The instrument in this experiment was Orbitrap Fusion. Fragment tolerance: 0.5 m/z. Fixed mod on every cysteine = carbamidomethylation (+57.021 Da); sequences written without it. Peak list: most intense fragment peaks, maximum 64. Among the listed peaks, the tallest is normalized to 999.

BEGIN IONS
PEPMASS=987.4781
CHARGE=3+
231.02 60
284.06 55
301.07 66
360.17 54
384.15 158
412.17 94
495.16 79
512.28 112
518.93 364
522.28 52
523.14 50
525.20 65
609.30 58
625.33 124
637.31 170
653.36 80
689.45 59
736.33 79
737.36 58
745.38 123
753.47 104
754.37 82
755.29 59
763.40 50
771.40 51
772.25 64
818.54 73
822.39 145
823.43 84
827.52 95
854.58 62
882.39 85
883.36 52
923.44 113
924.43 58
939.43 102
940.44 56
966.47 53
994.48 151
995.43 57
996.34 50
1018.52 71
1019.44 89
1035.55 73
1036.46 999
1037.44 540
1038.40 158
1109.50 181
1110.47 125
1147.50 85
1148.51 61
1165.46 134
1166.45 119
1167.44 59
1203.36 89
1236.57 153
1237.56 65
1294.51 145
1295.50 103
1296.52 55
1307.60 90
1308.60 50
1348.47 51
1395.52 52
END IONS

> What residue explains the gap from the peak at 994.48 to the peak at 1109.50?
The spacing comes out at 115.02. That corresponds to aspartate (D), residue mass 115.03.

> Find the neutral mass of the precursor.
2959.412 Da, the result of (m/z minus 1.00728) times 3.

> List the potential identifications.
IR(+10)LEDGQTADGQTEEAAEPGEQLQTQK(+8)
Certainty: confident
Other possibilities: none close

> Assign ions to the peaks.
384.15 is y3 | 412.17 is b7 2+ | 495.16 is y4-NH3 | 512.28 is y4 | 518.93 is y9 2+ | 522.28 is b4 | 609.30 is a5 | 625.33 is y5 | 637.31 is b5 | 689.45 is b13-H2O 2+ | 736.33 is y6-NH3 | 753.47 is y6 | 822.39 is b7 | 823.43 is b7 iso1 | 827.52 is b15 2+ | 882.39 is y7 | 883.36 is y7 iso1 | 923.44 is b8 | 924.43 is b8 iso1 | 939.43 is y8 | 940.44 is y8 iso1 | 966.47 is a9 | 994.48 is b9 | 995.43 is b9 iso1 | 1018.52 is y9-H2O | 1019.44 is y19 2+ or y9-NH3 | 1036.46 is y9 | 1037.44 is y9 iso1 | 1109.50 is b10 | 1110.47 is b10 iso1 | 1147.50 is y10-H2O | 1165.46 is y10 | 1236.57 is y11 | 1237.56 is y11 iso1 | 1294.51 is b12 | 1295.50 is b12 iso1 | 1307.60 is y12 | 1308.60 is y12 iso1

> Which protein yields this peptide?
tRNA-dihydrouridine(47) synthase [NAD(P)(+)]-like (DUS3L, Q96G46), residues 75 to 101.